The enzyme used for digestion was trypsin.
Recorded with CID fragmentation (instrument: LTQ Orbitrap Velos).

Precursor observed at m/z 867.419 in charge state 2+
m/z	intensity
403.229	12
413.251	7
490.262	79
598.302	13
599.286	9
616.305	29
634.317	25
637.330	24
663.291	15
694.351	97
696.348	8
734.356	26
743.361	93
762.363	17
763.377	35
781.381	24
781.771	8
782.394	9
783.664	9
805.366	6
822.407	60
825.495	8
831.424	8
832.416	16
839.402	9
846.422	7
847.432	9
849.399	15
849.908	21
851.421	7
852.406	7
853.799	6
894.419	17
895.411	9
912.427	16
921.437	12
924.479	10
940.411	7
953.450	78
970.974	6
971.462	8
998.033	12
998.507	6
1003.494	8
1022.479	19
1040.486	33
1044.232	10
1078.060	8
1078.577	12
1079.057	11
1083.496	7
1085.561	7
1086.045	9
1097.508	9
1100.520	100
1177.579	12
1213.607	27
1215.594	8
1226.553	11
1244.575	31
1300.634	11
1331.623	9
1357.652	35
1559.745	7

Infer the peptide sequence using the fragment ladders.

The 2+ precursor at m/z 867.419 corresponds to a neutral mass of 1732.823 Da.

Here is the y series, read from the C-terminus and starting from water plus a proton (19.018):
y(n) 403.229: +384.211 = an unassigned stretch
y(n) 490.262: +87.033 = S
y(n) 637.330: +147.068 = F
y(n) 694.351: +57.021 = G
y(n) 822.407: +128.056 = Q
y(n) 953.450: +131.043 = M
y(n) 1100.520: +147.070 = F
y(n) 1213.607: +113.087 = L/I
y(n) 1300.634: +87.027 = S
y(n) 1357.652: +57.018 = G
The whole peptide (MH+) lies 376.18 above the last y ion, matching an unassigned stretch

b series, reading in from the N-terminus, initial value a proton (1.007):
b(n) 634.317: +633.310 = an unassigned stretch
b(n) 781.381: +147.064 = F
b(n) 912.427: +131.046 = M
b(n) 1040.486: +128.059 = Q
b(n) 1097.508: +57.022 = G
b(n) 1244.575: +147.067 = F

These steps get as far as {376.18}GSLFMQGFS{384.211}, leaving the gaps open. Read L as L or I.

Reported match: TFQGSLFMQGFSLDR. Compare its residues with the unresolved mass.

TFQ weighs 376.175, for the gap of 376.18.
LDR weighs 384.212, for the gap of 384.211.
Total: 1732.824 Da calculated, 1732.823 Da from the precursor.

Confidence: 99%
Labelled peaks:
ion	m/z
y3	403.229
y4	490.262
y10-H2O^2	598.302
b6-H2O	616.305
b6	634.317
y5	637.330
y6	694.351
y13-H2O^2	734.356
y13^2	743.361
b7-H2O	763.377
b7	781.381
y7	822.407
b8-H2O	894.419
b8	912.427
y8	953.450
b9-H2O	1022.479
b9	1040.486
y9-NH3	1083.496
b10	1097.508
y9	1100.520
y10	1213.607
b11	1244.575
y11	1300.634
y12	1357.652